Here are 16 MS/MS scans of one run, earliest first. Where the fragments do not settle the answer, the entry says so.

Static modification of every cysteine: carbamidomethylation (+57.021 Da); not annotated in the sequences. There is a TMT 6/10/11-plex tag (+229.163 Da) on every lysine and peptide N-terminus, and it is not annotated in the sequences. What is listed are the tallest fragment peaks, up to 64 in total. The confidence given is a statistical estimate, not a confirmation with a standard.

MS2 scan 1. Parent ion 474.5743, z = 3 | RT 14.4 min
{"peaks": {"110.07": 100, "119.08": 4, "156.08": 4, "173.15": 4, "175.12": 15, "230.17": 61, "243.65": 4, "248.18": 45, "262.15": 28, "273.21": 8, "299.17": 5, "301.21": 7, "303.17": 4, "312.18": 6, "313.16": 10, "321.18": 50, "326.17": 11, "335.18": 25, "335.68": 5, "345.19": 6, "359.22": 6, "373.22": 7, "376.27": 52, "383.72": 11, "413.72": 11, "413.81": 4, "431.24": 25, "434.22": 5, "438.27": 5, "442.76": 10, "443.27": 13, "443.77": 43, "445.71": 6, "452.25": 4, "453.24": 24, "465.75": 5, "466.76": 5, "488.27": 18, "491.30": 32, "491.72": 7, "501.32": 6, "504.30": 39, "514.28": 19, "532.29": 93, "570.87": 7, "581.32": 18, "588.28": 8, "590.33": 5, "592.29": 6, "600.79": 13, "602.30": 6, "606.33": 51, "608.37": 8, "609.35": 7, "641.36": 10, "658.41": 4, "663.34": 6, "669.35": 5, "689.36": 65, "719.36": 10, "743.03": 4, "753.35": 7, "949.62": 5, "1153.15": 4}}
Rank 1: GSGTHM(+15.99)N(+0.98)DK
Chance of being right: 0.99
Elemental formula: C52[13C]8H98N14[15N]2O21S
Cleavages seen: 6 of 8
Source protein: Basigin (Bsg, P18572)
Residues whose order the peaks leave open: G1-G3
Annotation: 110.07 imm. H, 230.17 intact tag, 326.17 b5-H2O^2, 335.18 b5^2, 376.27 y1, 413.72 y5-CH4SO^2, 431.24 b3, 445.71 y5^2, 453.24 parent-CH4SO^3, 491.30 y2, 504.30 a4, 514.28 b4-H2O, 532.29 b4, 606.33 y3, 641.36 a5, 669.35 b5, 689.36 y4-CH4SO

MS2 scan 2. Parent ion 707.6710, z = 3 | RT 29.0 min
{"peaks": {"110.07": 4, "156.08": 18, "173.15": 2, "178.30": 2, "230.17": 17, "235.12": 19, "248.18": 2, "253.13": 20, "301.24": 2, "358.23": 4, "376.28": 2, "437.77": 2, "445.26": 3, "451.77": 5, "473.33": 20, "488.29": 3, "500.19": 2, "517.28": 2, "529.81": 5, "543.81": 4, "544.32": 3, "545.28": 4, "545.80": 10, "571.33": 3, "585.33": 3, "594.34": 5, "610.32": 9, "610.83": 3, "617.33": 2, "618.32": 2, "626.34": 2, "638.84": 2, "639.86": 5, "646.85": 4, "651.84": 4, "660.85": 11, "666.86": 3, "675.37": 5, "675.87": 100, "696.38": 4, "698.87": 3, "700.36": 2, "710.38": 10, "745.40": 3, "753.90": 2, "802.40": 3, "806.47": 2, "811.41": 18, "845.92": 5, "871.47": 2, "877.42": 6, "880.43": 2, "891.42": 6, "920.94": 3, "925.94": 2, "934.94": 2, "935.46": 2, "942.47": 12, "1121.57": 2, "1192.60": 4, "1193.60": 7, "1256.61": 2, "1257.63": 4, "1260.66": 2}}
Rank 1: QMEKDETVSDCSPH
Chance of being right: 0.99
Elemental formula: C81[13C]8H143N21[15N]2O32S2
Cleavages seen: 12 of 13
Residues whose order the peaks leave open: M2-E3
Annotation: 110.07 imm. H, 156.08 y1, 230.17 intact tag, 235.12 y2-H2O, 253.13 y2, 358.23 b1, 488.29 b4^2, 500.19 y4, 545.80 b5^2, 610.32 b6^2, 618.32 b3, 651.84 b7-H2O^2, 660.85 b7^2, 710.38 b8^2, 753.90 b9^2, 802.40 b10-H2O^2, 811.41 b10^2, 891.42 b11^2, 925.94 b12-H2O^2, 934.94 b12^2

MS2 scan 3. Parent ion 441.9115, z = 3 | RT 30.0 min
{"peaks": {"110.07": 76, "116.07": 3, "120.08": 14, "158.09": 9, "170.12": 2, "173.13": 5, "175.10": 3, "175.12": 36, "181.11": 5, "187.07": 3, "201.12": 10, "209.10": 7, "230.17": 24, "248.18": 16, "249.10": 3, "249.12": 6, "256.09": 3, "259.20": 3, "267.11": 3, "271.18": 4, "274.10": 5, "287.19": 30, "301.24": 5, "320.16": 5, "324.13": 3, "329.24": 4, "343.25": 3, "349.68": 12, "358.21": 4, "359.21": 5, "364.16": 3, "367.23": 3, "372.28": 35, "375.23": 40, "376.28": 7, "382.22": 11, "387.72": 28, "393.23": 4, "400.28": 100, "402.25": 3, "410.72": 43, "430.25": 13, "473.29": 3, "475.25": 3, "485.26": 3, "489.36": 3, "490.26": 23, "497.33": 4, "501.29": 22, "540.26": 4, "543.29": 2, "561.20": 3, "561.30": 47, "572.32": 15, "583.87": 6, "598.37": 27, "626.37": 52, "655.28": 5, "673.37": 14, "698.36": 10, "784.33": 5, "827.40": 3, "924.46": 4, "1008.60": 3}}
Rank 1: GIPEHADSLR
Chance of being right: 0.99
Elemental formula: C54[13C]4H95N16[15N]O18
Cleavages seen: 8 of 9
Source protein: Neutral alpha-glucosidase AB (Ganab, Q8BHN3)
Residues whose order the peaks leave open: S8-L9
Annotation: 110.07 imm. H, 158.09 y1-NH3, 173.13 SL-CO internal, 175.12 y1, 181.11 HA-CO internal, 187.07 AD internal, 201.12 SL internal, 209.10 HA internal, 230.17 intact tag, 249.10 EH-H2O internal, 256.09 ADS-H2O internal, 259.20 a1, 267.11 EH internal, 271.18 y2-NH3, 274.10 ADS internal, 287.19 b1, 324.13 HAD internal, 349.68 y6^2, 358.21 y3-NH3, 364.16 PEH internal, 372.28 a2, 375.23 y3, 382.22 b5^2, 400.28 b2, 475.25 b7^2, 490.26 y4, 497.33 b3, 561.30 y5, 598.37 a4, 626.37 b4, 698.36 y6, 827.40 y7, 924.46 y8

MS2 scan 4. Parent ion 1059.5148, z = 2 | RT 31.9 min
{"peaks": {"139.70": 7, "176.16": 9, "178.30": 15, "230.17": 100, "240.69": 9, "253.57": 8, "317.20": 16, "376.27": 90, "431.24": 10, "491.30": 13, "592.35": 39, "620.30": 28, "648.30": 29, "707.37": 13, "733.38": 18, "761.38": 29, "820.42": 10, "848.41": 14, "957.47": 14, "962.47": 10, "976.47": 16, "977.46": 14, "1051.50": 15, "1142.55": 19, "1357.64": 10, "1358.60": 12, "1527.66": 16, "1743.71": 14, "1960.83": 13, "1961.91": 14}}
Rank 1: SGGGCISQGQSYDTDK
Chance of being right: 0.99
Elemental formula: C81[13C]8H142N22[15N]2O33S
Cleavages seen: 11 of 15
Source protein: Ketosamine-3-kinase (Fn3krp, Q8K274)
Residues whose order the peaks leave open: G4-C5, G9-Q10, S11-Y12
Annotation: 230.17 intact tag, 317.20 b1, 376.27 y1, 431.24 b3, 491.30 y2, 592.35 y3, 620.30 a5, 648.30 b5, 707.37 y4, 733.38 a6, 761.38 b6, 820.42 a7, 848.41 b7, 957.47 y6, 976.47 b8, 1142.55 y8, 1357.64 y10

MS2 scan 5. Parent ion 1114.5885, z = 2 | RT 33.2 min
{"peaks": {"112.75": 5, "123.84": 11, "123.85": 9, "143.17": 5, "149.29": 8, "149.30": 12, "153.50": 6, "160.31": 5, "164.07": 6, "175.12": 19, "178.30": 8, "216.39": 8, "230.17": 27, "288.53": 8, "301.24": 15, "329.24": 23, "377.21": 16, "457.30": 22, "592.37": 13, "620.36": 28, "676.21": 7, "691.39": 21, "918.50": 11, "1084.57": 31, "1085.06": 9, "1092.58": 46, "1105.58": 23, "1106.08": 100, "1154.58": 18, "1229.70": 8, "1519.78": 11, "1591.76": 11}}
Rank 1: VQYAPERPGPQPTAETTR at M+1
Chance of being right: 0.90
Elemental formula: C94[13C]4H156N27[15N]O31
Cleavages seen: 7 of 17
Residues whose order the peaks leave open: P5-R7, P8-E15
Annotation: 175.12 y1, 230.17 intact tag, 301.24 a1, 329.24 b1, 377.21 y3, 457.30 b2, 592.37 a3, 620.36 b3, 691.39 b4, 1105.58 parent-NH3^2, 1106.08 parent-NH3^2 M+1, 1154.58 y11, 1519.78 y14-NH3

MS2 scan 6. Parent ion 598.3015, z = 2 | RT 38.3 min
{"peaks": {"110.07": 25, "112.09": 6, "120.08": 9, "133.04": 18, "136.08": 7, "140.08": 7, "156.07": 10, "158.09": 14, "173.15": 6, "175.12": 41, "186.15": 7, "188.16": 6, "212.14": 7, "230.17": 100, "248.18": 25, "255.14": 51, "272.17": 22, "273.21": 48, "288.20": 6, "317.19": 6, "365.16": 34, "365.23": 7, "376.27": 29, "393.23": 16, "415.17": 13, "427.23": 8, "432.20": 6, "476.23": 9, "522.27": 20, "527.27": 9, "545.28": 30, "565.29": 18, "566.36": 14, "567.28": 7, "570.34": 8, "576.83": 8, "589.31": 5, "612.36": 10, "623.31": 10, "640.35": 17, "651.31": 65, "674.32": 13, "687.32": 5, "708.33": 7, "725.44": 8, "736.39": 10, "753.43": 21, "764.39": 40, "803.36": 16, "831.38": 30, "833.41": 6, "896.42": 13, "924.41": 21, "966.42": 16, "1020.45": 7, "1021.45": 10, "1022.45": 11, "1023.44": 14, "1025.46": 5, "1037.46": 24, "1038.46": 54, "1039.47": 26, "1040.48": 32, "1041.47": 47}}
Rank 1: YEELCPR
Chance of being right: 0.50
Alternative assignments: YEEICPR 0.50
Annotation under the best match: 112.09 imm. R-NH3, 133.04 imm. C(cam), 136.08 imm. Y, 158.09 y1-NH3, 175.12 y1, 230.17 intact tag, 255.14 y2-NH3, 272.17 y2, 393.23 b1, 415.17 y3-NH3, 432.20 y3, 522.27 b2, 527.27 y4-H2O, 545.28 y4, 623.31 a3, 651.31 b3, 674.32 y5, 736.39 a4, 764.39 b4, 803.36 y6, 896.42 a5, 924.41 b5

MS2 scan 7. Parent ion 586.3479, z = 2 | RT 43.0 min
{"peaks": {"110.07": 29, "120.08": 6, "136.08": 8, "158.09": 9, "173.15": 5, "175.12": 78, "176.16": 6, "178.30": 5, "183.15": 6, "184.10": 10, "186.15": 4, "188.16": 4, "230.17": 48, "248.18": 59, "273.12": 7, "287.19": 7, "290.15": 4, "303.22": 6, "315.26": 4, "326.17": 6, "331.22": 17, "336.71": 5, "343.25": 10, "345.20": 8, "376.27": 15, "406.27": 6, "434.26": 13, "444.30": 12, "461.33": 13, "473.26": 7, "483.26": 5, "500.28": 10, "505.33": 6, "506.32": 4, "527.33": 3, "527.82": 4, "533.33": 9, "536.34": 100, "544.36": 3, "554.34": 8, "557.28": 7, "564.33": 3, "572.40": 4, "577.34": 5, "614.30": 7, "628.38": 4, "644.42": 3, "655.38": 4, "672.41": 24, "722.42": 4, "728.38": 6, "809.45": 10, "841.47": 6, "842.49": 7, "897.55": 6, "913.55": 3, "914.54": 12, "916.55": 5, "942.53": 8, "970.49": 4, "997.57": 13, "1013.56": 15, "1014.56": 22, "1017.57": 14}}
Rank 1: NPPW(+3.99)IRR
Chance of being right: 0.65
Alternative assignments: QCPLLRR 0.20
Annotation under the best match: 158.09 y1-NH3, 175.12 y1, 230.17 intact tag, 331.22 y2, 444.30 y3, 577.34 parent-H2O^2, 728.38 b4, 841.47 b5, 997.57 b6

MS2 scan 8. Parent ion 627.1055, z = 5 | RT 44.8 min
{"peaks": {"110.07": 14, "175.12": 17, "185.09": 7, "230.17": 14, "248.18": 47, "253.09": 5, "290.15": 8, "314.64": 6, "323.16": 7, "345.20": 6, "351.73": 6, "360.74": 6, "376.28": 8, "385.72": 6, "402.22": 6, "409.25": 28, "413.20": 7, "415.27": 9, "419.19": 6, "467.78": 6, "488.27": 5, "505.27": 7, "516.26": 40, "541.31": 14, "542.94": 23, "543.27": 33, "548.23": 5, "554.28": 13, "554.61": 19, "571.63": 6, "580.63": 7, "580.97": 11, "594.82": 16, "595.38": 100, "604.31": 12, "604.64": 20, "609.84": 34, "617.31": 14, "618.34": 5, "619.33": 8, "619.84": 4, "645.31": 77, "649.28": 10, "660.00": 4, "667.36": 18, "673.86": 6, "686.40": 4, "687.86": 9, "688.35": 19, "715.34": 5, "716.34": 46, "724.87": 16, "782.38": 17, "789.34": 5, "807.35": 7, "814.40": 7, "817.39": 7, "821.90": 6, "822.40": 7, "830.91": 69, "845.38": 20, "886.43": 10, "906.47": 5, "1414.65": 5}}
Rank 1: KDN(+0.98)GEFSHHDLAPSLDTGTTEEDR at M+1
Chance of being right: 0.65
Annotation: 110.07 imm. H, 175.12 y1, 230.17 intact tag, 290.15 y2, 351.73 b2^2, 409.25 b3^2, 419.19 y3, 542.94 b10^3, 543.27 b10^3 M+1, 548.23 y4, 580.63 b11^3, 580.97 b11^3 M+1, 604.31 b12^3, 604.64 b12^3 M+1, 619.33 b7^2, 649.28 y5, 687.86 b8^2, 688.35 b8^2 M+1, 789.34 y7-H2O, 807.35 y7

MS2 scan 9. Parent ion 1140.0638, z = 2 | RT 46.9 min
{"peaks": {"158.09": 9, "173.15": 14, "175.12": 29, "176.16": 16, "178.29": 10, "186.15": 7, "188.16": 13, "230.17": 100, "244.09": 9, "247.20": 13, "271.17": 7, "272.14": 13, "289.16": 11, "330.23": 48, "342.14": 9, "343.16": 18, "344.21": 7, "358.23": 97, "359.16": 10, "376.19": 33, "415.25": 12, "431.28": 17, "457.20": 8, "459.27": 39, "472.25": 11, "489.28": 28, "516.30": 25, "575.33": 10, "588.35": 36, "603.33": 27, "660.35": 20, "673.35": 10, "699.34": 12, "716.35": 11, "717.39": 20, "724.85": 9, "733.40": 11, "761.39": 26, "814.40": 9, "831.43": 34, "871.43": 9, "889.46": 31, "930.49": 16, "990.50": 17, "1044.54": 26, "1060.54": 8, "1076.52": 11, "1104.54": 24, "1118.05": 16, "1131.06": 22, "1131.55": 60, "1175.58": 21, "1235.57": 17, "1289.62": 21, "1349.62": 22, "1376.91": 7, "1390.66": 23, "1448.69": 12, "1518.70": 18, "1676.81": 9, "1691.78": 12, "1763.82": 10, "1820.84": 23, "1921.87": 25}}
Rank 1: QTGSGTQTNMNVNEVISNR
Chance of being right: 0.99
Elemental formula: C88[13C]4H156N29[15N]O35S
Cleavages seen: 18 of 18
Residues whose order the peaks leave open: none
Annotation: 158.09 y1-NH3, 175.12 y1, 230.17 intact tag, 244.09 NE internal, 272.14 y2-NH3, 289.16 y2, 330.23 a1, 343.16 VNE internal, 358.23 b1, 359.16 y3-NH3, 376.19 y3, 431.28 a2, 457.20 NVNE internal, 459.27 b2, 472.25 y4-NH3, 489.28 y4, 516.30 b3, 575.33 a4, 588.35 y5, 603.33 b4, 660.35 b5, 717.39 y6, 733.40 a6, 761.39 b6, 814.40 y7-NH3, 831.43 y7, 871.43 b7-H2O, 889.46 b7, 930.49 y8, 990.50 b8, 1044.54 y9, 1104.54 b9, 1131.06 parent-H2O^2, 1131.55 parent-NH3^2, 1175.58 y10, 1235.57 b10, 1289.62 y11, 1349.62 b11, 1390.66 y12, 1448.69 b12, 1676.81 y15, 1691.78 b14, 1763.82 y16, 1820.84 y17, 1921.87 y18

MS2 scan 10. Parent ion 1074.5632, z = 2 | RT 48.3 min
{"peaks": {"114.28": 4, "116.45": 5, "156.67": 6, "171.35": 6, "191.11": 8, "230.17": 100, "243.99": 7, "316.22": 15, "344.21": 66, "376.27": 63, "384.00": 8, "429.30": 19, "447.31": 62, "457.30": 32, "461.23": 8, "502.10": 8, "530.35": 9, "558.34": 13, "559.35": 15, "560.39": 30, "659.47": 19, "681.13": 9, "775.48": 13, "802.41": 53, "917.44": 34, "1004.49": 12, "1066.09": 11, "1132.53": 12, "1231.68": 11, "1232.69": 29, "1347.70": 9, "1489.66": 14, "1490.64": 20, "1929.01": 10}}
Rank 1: NLTEDN(+0.98)SQNQDVIAK
Chance of being right: 0.99
Elemental formula: C84[13C]8H152N22[15N]2O34
Cleavages seen: 10 of 14
Source protein: Ataxin-10 (Atxn10, P28658)
Residues whose order the peaks leave open: E4-D5, S7-Q8, N9-D11
Annotation: 230.17 intact tag, 316.22 a1, 344.21 b1, 376.27 y1, 429.30 a2, 447.31 y2, 457.30 b2, 530.35 a3, 558.34 b3, 560.39 y3, 659.47 y4, 802.41 b5, 917.44 b6, 1132.53 b8, 1231.68 y9, 1489.66 b11

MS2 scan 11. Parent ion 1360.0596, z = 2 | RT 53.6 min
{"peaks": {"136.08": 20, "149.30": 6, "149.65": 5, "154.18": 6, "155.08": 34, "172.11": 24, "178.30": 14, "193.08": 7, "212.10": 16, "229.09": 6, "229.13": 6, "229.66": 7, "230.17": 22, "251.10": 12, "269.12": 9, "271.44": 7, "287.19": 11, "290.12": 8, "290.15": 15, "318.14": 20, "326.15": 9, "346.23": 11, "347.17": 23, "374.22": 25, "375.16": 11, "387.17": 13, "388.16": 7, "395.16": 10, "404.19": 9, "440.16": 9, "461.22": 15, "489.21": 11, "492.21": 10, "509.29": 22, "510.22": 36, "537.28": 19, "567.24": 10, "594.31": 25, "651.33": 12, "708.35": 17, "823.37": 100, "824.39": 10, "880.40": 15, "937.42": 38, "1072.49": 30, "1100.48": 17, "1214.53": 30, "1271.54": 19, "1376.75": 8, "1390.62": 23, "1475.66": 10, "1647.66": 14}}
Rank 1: GSYGGGDGGYNGFGGDGGNYGGGPGYSS
Chance of being right: 0.99
Elemental formula: C113[13C]4H156N31[15N]O44
Cleavages seen: 16 of 27
Residues whose order the peaks leave open: F13-D16, G17-G22, P24-Y26
Annotation: 136.08 imm. Y, 155.08 GP internal, 193.08 y2, 212.10 GGP internal, 229.09 GGN internal, 230.17 intact tag, 251.10 SY internal, 269.12 GGGP internal, 287.19 b1, 318.14 PGY internal, 346.23 a2, 374.22 b2, 375.16 GPGY internal, 395.16 y4-H2O, 492.21 y5-H2O, 509.29 a3, 510.22 y5, 537.28 b3, 567.24 y6, 594.31 b4, 651.33 b5, 708.35 b6, 823.37 b7, 880.40 b8, 937.42 b9, 1072.49 a10, 1100.48 b10, 1214.53 b11, 1271.54 b12, 1647.66 b16

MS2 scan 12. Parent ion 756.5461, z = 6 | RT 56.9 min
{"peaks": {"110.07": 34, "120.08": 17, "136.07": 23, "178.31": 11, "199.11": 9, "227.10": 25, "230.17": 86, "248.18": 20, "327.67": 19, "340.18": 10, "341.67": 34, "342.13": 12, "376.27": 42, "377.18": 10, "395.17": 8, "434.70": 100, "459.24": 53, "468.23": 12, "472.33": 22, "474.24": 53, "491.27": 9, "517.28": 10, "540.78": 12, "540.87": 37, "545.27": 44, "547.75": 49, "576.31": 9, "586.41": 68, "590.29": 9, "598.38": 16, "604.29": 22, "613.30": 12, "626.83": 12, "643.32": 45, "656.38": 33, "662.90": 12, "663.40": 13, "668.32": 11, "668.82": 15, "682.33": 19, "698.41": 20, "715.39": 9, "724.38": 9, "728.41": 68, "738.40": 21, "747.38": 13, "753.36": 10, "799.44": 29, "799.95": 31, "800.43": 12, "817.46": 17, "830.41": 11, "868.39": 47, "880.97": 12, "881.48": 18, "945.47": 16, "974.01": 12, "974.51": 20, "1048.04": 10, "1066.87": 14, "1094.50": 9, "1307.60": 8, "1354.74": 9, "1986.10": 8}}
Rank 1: EDAHADPEIQPMKEDDGTFGEYSDAEDHKPLK at M+3
Chance of being right: 0.98
Elemental formula: C186[13C]16H308N44[15N]4O67S
Cleavages seen: 18 of 31
Residues whose order the peaks leave open: E1-D2, P7-E8, P11-F19, G20-E21, S23-D24, P30-L31
Annotation: 110.07 imm. H, 120.08 imm. F, 136.07 imm. Y, 199.11 PE-CO internal, 227.10 PE internal, 230.17 intact tag, 340.18 PEI internal, 341.67 b4^2, 342.13 DPE internal, 376.27 y1, 395.17 DAHA internal, 434.70 b6^2, 472.33 y4^2, 474.24 b2, 517.28 a3, 540.87 y5^2, 545.27 b3, 547.75 b8^2, 586.41 y3, 598.38 y6^2, 604.29 b9^2, 662.90 y7^2, 663.40 y7^2 M+1, 668.32 b10^2, 668.82 b10^2 M+1, 682.33 b4, 698.41 y8^2, 753.36 b5, 799.44 y10^2, 799.95 y10^2 M+1, 868.39 b6, 880.97 y11^2, 881.48 y11^2 M+1, 974.01 y13^2, 974.51 y13^2 M+1, 1094.50 b8

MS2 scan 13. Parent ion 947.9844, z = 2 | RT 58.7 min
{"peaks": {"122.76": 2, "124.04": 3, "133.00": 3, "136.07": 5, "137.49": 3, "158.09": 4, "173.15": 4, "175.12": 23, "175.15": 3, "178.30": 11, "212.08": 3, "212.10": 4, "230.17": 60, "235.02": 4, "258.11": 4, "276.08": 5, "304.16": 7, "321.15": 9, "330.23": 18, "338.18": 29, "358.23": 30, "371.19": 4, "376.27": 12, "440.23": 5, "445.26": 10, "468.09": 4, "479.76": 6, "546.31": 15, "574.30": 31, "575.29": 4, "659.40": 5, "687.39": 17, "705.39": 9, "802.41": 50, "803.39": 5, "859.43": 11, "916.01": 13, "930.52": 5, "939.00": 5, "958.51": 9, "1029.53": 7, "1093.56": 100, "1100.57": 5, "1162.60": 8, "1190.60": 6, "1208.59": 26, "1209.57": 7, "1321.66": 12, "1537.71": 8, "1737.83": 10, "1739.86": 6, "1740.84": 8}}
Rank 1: QSELN(+0.98)GVAASLGAEYR
Chance of being right: 0.99
Elemental formula: C78[13C]4H132N21[15N]O29
Cleavages seen: 11 of 15
Source protein: DNA topoisomerase 2-binding protein 1 (Topbp1, Q6ZQF0)
Residues whose order the peaks leave open: S10-E14
Annotation: 136.07 imm. Y, 158.09 y1-NH3, 175.12 y1, 230.17 intact tag, 258.11 GAE internal, 321.15 y2-NH3, 330.23 a1, 338.18 y2, 358.23 b1, 371.19 LGAE internal, 445.26 b2, 546.31 a3, 574.30 b3, 687.39 b4, 802.41 b5, 859.43 b6, 958.51 b7, 1029.53 b8, 1093.56 y11, 1100.57 b9, 1208.59 y12

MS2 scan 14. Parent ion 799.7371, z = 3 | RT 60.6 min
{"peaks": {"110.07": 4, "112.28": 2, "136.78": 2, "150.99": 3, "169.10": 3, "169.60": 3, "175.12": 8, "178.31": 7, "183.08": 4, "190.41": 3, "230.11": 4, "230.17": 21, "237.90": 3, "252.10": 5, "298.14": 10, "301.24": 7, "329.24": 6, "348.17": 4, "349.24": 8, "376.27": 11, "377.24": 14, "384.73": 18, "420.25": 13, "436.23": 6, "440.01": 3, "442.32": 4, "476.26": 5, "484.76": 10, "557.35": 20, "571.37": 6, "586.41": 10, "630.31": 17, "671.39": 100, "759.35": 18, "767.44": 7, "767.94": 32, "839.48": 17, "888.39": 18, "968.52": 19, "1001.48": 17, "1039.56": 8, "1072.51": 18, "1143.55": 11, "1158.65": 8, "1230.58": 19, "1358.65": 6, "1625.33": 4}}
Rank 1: VIDNPAEAQSAALEEGHAW(+3.99)R
Chance of being right: 0.90
Elemental formula: C100[13C]4H162N29[15N]O35
Cleavages seen: 16 of 19
Source protein: Growth factor receptor-bound protein 10 (Grb10, Q60760)
Residues whose order the peaks leave open: P5-A6, G16-H17, A18-W19
Annotation: 110.07 imm. H, 169.10 PA internal, 175.12 y1, 230.11 SAA internal, 230.17 intact tag, 298.14 PAE internal, 301.24 a1, 329.24 b1, 348.17 y2-NH3, 436.23 y3, 442.32 b2, 557.35 b3, 630.31 y5, 671.39 b4, 759.35 y6, 839.48 b6, 888.39 y7, 968.52 b7, 1001.48 y8, 1039.56 b8, 1072.51 y9, 1143.55 y10, 1230.58 y11, 1358.65 y12

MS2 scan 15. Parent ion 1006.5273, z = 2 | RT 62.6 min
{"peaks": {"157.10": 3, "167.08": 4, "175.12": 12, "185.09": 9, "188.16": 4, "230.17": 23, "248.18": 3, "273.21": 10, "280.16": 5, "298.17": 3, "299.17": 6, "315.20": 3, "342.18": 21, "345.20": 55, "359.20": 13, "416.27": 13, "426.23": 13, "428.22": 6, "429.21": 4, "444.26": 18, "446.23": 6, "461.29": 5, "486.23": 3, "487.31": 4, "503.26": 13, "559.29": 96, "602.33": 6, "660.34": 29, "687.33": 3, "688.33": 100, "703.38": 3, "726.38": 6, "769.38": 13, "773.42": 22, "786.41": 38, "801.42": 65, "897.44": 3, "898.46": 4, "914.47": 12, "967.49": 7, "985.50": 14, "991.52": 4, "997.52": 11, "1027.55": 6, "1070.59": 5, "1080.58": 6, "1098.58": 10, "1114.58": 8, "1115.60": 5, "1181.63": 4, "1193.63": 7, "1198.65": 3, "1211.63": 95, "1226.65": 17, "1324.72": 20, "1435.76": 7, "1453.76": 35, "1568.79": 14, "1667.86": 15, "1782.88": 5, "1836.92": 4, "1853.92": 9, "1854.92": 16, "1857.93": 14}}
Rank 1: DVDELPSLQPSVGSPSR
Chance of being right: 0.99
Elemental formula: C83[13C]4H143N22[15N]O31
Cleavages seen: 14 of 16
Residues whose order the peaks leave open: P10-S11, P15-S16
Annotation: 157.10 VG internal, 167.08 PS-H2O internal, 175.12 y1, 185.09 PS internal, 230.17 intact tag, 280.16 LPS-H2O internal, 298.17 LPS internal, 342.18 y3-NH3, 345.20 b1, 359.20 y3, 416.27 a2, 426.23 PSLQ internal, 428.22 PSVGS internal, 429.21 y4-NH3, 444.26 b2, 446.23 y4, 486.23 y5-NH3, 503.26 y5, 559.29 b3, 602.33 y6, 660.34 a4, 688.33 b4, 769.38 y8-NH3, 773.42 a5, 786.41 y8, 801.42 b5, 897.44 y9-NH3, 914.47 y9, 967.49 b7-H2O, 985.50 b7, 997.52 parent-H2O^2, 1027.55 y10, 1070.59 a8, 1080.58 b8-H2O, 1098.58 b8, 1114.58 y11, 1193.63 y12-H2O, 1198.65 a9, 1211.63 y12, 1226.65 b9, 1324.72 y13, 1435.76 y14-H2O, 1453.76 y14, 1568.79 y15, 1667.86 y16

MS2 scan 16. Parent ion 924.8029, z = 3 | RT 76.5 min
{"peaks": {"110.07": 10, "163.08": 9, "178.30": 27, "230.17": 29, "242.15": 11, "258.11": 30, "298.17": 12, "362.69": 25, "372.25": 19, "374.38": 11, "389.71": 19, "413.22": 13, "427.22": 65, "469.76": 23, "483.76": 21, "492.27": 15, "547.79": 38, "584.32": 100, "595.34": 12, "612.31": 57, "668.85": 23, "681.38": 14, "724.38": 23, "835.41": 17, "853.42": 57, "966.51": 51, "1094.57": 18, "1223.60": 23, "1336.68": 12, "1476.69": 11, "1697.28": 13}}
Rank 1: LHDEEIQELQAQIQEQHVQID
Chance of being right: 0.90
Elemental formula: C116[13C]4H191N32[15N]O42
Cleavages seen: 7 of 20
Source protein: Vimentin (Vim, P20152)
Residues whose order the peaks leave open: L1-D3, Q10-D21
Annotation: 110.07 imm. H, 230.17 intact tag, 242.15 IQ internal, 258.11 QE internal, 298.17 b3^2, 362.69 b4^2, 427.22 b5^2, 483.76 b6^2, 547.79 b7^2, 595.34 b3, 612.31 b8^2, 668.85 b9^2, 724.38 b4, 835.41 b5-H2O, 853.42 b5, 966.51 b6, 1094.57 b7, 1223.60 b8, 1336.68 b9

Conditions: Organisms in this study: Homo sapiens and Mus musculus. Conditions of this sample: method: TMT isobaric labelling, high pH reversed-phase fractionation, nanoLC-MS/MS DDA; fraction: fraction 7. For digestion, trypsin was used. Fragmentation technique: HCD.